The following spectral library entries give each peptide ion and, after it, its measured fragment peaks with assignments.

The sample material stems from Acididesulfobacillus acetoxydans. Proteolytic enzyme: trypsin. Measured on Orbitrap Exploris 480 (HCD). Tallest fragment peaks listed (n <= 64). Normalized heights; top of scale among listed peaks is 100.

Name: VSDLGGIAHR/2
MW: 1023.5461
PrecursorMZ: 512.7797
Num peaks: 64
101.071 8
102.056 6
110.072 12 imm. H
115.087 9
120.082 11
129.103 35
136.077 8
143.082 6
145.098 14
147.114 7
157.135 13
159.114 9 a2
169.135 6
173.093 12
175.120 20 y1
187.109 8 b2
201.125 7
215.140 12
217.138 7
243.136 12
272.173 5
284.125 8 b3-H2O
286.177 5
292.171 5
302.136 20 b3
305.687 6
362.221 8 y7 2+
383.216 8 y3
423.262 5
442.280 5
456.246 5
463.250 8 y9 2+
468.251 5
473.275 11
485.285 13
496.298 5 y4
496.604 5
502.600 6
502.935 4
503.774 6 prec-H2O 2+
553.326 15 y5
581.464 6
582.340 5
588.310 6
593.346 5
595.380 5
610.358 100 y6
666.419 9
711.387 6
712.404 8
723.434 21 y7
739.417 24
740.410 5
765.373 5
780.434 10
783.450 11
814.425 5
838.468 24 y8
839.460 5
840.432 8
852.497 13
881.518 5
912.490 5
925.489 23 y9
Match confidence: 0.90

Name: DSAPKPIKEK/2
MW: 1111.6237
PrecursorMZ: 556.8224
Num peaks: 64
110.072 2
128.108 2
129.103 56 y1-H2O
130.087 2 y1-NH3
147.113 4 y1
173.130 4
175.120 4
183.113 1
183.149 3
185.057 4 b2-H2O
201.125 5
203.068 3 b2
212.142 1
225.099 2
226.156 7
228.173 2
230.151 7
240.135 2
256.094 5 b3-H2O
258.146 2 y2-H2O
275.211 2
276.157 3 y2
288.204 6
311.211 3
329.220 11
339.206 2
342.707 5
397.211 2
400.294 3
404.253 2 y3
410.278 8
420.274 7 y7 2+
425.206 2
428.289 24
455.790 3 y8 2+
456.291 4
475.295 3
483.768 2 b9 2+
488.286 2
499.311 6 y9 2+
506.745 1
510.297 2
539.293 5
547.818 7 prec-H2O 2+
574.358 2
587.352 2
596.380 2 y5-H2O
604.331 1
614.391 12 y5
667.380 2
684.407 100
687.439 2
709.399 2 b7
722.901 2
723.405 2
742.484 2 y6
783.477 18
802.468 3
837.490 2 b8
839.540 11 y7
872.453 1
911.575 7
966.533 2 b9
984.542 2
Match confidence: 0.99